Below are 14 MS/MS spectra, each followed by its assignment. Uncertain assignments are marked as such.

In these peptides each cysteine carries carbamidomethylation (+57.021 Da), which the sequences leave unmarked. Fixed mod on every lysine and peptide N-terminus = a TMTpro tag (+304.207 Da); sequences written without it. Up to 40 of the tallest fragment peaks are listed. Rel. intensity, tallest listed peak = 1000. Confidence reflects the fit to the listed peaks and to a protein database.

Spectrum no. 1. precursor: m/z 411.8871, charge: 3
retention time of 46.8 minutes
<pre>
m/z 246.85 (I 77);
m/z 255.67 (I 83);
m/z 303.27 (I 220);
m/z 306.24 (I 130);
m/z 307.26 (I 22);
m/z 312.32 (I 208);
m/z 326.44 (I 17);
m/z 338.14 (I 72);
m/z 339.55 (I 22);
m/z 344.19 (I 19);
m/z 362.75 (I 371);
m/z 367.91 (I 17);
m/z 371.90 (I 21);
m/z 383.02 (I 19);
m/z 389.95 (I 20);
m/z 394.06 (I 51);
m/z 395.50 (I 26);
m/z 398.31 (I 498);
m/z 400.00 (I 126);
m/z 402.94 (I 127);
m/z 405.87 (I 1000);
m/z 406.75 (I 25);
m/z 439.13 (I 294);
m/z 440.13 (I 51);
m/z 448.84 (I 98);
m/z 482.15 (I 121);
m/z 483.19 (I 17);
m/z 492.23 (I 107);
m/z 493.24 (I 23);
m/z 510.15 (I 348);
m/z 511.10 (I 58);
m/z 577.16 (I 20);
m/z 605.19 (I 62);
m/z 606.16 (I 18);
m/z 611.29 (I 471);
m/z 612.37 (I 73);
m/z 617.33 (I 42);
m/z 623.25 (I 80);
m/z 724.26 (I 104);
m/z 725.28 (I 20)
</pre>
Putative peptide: no reliable match

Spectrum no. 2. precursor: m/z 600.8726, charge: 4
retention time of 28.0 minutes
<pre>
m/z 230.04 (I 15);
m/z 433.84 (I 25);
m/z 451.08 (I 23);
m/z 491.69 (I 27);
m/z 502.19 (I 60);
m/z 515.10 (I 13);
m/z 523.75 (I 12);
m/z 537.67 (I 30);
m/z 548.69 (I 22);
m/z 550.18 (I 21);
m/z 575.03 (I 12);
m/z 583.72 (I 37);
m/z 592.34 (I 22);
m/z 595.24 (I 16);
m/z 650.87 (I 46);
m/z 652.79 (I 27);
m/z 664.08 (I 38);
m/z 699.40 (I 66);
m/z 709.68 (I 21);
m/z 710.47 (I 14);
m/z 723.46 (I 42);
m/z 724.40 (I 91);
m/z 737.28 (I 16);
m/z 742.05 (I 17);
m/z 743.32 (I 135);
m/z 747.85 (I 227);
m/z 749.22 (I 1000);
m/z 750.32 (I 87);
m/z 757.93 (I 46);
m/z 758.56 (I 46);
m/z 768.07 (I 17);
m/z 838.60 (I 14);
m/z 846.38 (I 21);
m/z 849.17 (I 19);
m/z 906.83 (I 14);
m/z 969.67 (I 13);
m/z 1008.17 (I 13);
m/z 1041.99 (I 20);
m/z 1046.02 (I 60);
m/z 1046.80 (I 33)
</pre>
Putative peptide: EKHATENKVK (prob. 0.95)
Peak identities: 451.08 y1 | 491.69 y3^2+ | 502.19 b3^2+ | 537.67 b4^2+ | 548.69 y4^2+ | 550.18 y2 | 652.79 b6^2+ | 664.08 y6^2+ | 699.40 y7^2+ | 709.68 b7^2+

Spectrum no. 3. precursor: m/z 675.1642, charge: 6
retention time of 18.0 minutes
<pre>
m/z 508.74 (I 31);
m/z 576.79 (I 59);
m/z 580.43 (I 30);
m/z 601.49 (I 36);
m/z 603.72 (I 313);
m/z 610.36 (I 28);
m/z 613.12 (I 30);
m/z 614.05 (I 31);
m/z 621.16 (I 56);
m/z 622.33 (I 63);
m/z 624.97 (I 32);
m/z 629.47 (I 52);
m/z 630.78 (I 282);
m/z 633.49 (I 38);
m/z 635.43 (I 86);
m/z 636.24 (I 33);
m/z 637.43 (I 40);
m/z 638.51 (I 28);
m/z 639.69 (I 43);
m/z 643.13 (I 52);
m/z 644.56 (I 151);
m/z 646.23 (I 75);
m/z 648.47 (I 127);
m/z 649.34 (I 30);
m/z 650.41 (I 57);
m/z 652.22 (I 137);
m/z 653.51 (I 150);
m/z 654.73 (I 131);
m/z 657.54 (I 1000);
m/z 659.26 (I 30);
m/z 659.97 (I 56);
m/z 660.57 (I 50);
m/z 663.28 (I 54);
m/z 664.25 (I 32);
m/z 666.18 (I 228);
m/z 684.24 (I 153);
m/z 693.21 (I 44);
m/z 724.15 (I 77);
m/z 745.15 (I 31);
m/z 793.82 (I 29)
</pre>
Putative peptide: unassigned

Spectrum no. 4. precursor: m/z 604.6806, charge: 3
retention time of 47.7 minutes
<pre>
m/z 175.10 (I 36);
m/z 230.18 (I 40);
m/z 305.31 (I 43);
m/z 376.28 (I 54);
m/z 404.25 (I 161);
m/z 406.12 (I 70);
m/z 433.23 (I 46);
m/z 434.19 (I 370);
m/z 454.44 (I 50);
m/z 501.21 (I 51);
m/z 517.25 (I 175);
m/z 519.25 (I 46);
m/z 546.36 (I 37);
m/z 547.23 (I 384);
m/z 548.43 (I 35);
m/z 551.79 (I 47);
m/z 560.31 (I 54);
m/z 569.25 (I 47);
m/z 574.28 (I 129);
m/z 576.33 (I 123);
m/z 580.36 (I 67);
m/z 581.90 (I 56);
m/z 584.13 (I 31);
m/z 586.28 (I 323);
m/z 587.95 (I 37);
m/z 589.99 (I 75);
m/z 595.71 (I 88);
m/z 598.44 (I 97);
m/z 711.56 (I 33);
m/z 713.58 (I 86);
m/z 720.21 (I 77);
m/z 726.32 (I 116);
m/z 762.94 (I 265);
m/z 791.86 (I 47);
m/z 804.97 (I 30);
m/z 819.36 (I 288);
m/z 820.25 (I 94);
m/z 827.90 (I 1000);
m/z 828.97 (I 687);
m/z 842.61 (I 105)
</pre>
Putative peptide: none found

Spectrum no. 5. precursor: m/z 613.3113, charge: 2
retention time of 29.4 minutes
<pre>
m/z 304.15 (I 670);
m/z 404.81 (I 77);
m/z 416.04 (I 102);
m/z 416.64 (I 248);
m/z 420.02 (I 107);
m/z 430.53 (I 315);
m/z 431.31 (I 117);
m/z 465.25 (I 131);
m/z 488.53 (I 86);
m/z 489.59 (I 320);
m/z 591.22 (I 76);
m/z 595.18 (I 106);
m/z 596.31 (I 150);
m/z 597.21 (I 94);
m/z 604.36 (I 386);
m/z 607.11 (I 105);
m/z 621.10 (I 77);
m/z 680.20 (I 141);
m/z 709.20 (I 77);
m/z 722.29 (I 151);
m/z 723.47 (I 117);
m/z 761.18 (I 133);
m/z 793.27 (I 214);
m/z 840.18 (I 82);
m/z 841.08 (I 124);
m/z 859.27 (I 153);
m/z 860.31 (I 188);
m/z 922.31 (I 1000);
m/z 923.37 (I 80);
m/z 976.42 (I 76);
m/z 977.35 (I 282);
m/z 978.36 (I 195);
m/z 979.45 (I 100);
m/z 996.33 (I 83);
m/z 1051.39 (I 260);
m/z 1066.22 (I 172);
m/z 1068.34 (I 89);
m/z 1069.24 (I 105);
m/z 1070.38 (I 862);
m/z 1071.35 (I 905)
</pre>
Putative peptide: CGGTLEER (prob. 0.65) / other (prob. 0.35)
Peak identities: 304.15 y2 | 416.04 y3-NH3 | 465.25 b1 | 604.36 precursor-H2O^2+ | 680.20 b4 | 761.18 y7 | 793.27 b5 | 922.31 b6 | 923.37 b6 M+1 | 1051.39 b7

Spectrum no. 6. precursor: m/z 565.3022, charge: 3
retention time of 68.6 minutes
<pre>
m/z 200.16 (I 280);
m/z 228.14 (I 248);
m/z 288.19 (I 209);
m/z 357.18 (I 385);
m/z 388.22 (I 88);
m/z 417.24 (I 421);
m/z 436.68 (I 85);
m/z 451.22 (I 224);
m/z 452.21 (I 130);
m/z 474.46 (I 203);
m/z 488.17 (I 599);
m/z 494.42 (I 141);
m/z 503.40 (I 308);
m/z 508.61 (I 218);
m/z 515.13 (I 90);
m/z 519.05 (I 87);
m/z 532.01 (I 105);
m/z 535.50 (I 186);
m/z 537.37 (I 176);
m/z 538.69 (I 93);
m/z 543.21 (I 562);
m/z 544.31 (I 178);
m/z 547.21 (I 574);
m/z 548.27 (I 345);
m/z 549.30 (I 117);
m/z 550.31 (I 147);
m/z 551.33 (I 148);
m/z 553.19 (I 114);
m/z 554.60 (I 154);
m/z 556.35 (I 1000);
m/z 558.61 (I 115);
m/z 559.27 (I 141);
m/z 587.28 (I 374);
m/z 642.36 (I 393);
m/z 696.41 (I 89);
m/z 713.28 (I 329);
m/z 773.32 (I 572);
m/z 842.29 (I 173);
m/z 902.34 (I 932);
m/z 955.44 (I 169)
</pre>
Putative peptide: no peptide assigned

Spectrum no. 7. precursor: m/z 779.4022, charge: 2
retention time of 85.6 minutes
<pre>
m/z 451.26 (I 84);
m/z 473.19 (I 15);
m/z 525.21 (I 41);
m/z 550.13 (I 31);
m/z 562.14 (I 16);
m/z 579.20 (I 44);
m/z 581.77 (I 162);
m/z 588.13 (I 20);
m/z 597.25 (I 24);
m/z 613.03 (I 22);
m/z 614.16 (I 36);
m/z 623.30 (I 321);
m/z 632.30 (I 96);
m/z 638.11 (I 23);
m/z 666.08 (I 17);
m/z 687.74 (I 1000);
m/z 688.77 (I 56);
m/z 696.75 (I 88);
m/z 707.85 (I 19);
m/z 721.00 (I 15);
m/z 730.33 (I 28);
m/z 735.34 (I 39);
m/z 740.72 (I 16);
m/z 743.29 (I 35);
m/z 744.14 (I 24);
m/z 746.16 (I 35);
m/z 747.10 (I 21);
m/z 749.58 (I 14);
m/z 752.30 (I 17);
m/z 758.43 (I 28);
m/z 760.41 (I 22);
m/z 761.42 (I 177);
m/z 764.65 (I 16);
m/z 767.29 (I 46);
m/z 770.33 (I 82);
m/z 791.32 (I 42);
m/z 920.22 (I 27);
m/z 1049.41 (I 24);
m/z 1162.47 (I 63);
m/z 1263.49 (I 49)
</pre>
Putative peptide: SGGATIEELTEF (prob. 0.90)
Peak identities: 638.11 y5 | 767.29 y6 | 770.33 precursor-H2O^2+ | 791.32 b6 | 920.22 b7 | 1049.41 b8 | 1162.47 b9 | 1263.49 b10

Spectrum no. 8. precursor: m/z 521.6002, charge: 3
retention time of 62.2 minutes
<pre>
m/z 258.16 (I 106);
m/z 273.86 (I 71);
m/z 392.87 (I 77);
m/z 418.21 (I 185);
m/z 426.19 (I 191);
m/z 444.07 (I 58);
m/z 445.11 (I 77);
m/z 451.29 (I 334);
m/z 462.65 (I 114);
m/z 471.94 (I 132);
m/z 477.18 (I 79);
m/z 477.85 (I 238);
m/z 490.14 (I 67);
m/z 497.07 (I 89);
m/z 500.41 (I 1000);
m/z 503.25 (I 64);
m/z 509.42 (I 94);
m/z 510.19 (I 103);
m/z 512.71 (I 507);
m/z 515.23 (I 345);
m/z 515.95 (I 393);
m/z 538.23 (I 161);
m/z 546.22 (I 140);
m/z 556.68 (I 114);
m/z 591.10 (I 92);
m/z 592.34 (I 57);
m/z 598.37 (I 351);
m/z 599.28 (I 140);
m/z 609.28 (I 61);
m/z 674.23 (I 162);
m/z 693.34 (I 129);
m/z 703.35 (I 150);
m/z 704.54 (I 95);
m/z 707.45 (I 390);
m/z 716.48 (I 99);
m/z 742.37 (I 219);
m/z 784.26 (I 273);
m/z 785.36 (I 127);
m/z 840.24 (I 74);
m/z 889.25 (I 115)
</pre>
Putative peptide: none found

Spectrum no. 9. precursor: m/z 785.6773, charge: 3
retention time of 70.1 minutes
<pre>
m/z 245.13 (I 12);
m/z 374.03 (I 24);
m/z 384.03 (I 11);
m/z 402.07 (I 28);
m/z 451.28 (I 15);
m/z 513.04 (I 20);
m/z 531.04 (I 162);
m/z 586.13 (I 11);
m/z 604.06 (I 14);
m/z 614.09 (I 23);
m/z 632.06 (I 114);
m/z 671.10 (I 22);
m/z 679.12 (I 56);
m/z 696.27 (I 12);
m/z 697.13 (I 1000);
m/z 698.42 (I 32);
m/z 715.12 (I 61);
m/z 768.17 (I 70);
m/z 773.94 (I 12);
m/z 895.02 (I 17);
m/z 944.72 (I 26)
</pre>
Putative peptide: no peptide assigned

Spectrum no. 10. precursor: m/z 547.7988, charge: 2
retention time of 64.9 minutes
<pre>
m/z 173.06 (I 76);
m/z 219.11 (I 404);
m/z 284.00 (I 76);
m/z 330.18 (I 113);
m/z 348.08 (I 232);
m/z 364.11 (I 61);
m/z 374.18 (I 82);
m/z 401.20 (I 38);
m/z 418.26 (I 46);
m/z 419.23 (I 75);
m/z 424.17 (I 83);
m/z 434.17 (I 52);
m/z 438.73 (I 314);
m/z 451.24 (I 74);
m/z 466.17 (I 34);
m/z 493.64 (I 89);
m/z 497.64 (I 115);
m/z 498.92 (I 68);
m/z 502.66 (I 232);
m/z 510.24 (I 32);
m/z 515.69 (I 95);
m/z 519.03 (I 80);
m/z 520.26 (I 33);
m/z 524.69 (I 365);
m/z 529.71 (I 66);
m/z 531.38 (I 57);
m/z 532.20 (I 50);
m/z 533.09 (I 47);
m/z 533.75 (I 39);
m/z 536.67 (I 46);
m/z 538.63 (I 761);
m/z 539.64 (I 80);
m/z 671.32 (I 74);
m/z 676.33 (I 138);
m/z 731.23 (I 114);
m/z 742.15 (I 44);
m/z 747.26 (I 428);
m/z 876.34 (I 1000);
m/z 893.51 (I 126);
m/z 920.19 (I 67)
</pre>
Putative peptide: unassigned

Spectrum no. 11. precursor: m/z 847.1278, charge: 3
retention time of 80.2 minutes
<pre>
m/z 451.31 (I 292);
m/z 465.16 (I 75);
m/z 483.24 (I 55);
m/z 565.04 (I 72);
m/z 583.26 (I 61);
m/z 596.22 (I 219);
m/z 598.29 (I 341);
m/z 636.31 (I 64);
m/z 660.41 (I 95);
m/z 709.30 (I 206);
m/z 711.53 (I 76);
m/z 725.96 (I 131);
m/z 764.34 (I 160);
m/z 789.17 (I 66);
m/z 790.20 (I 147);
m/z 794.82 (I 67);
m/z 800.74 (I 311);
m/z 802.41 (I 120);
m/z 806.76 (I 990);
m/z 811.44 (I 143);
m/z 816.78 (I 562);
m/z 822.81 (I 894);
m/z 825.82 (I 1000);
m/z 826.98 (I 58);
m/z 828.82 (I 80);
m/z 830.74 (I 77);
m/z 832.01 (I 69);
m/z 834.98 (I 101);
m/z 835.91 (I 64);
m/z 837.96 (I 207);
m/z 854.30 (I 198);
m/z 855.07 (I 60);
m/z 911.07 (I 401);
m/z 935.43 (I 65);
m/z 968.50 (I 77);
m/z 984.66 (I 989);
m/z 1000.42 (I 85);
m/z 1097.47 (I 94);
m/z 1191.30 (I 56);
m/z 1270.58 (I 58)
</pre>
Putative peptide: unknown

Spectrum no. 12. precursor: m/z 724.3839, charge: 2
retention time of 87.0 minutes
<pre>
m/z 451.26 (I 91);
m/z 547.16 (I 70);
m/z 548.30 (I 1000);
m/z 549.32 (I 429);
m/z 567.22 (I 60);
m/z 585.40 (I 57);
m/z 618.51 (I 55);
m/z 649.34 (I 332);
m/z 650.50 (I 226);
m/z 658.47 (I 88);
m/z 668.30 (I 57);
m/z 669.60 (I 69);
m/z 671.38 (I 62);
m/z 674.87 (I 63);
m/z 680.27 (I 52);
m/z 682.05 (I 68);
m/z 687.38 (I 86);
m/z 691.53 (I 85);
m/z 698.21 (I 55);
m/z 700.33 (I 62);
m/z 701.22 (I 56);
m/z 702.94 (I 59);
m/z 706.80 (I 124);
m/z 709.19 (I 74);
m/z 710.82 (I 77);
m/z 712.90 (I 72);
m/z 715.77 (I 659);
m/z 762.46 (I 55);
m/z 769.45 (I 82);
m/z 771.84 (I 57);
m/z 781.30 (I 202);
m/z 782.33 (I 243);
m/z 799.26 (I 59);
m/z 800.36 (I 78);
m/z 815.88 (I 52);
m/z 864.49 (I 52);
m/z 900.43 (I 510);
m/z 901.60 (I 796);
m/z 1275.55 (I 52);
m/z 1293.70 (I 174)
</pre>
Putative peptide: no peptide assigned

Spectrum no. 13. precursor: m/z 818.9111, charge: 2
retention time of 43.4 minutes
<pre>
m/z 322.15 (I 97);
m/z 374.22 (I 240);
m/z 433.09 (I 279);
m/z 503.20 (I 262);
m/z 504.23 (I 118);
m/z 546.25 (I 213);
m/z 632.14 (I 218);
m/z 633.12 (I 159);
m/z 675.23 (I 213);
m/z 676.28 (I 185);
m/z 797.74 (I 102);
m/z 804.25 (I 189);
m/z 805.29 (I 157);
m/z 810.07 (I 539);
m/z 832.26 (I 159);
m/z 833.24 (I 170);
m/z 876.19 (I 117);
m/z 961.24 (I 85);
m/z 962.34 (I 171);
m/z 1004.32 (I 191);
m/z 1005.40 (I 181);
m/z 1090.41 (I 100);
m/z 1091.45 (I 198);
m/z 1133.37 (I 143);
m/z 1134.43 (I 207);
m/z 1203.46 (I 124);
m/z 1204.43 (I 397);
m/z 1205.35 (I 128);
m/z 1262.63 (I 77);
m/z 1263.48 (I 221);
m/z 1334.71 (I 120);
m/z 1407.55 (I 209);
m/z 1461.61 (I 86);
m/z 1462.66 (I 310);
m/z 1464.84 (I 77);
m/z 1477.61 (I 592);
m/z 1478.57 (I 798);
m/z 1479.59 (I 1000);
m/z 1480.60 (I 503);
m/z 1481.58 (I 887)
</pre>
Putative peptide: QLEEAEEEAQR as its M+1 isotope (prob. 0.90)
Peak identities: 374.22 y3 | 433.09 b1 | 503.20 y4 | 504.23 y4 M+1 | 546.25 b2 | 632.14 y5 | 675.23 b3 | 804.25 b4 | 810.07 precursor-NH3^2+ | 832.26 y7 | 961.24 y8 | 1004.32 b6 | 1090.41 y9 | 1133.37 b7 | 1203.46 y10 | 1262.63 b8 | 1461.61 b10

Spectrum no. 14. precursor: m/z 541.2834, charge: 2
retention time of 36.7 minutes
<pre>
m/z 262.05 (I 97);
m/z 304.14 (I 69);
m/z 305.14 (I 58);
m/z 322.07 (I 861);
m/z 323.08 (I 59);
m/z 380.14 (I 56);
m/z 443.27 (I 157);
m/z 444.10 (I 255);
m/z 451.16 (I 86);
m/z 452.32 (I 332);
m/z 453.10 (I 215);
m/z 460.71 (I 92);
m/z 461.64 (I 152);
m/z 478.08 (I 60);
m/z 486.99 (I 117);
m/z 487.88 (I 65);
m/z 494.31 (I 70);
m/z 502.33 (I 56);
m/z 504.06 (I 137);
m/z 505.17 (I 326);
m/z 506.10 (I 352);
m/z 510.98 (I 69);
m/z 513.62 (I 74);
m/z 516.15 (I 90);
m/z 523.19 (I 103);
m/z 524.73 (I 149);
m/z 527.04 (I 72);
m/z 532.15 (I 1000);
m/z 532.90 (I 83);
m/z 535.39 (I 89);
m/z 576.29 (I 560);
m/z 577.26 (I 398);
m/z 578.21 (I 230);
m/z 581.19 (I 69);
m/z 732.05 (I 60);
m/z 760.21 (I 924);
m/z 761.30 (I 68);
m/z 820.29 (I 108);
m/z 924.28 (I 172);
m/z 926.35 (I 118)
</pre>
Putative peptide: unassigned

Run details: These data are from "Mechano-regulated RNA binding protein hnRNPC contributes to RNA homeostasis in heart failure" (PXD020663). Sample species: Homo sapiens. The peptides come from proteins digested with trypsin. MS2 spectra: CID, acquired on Orbitrap Fusion Lumos. The fragment scans are low resolution (about ±0.5 m/z).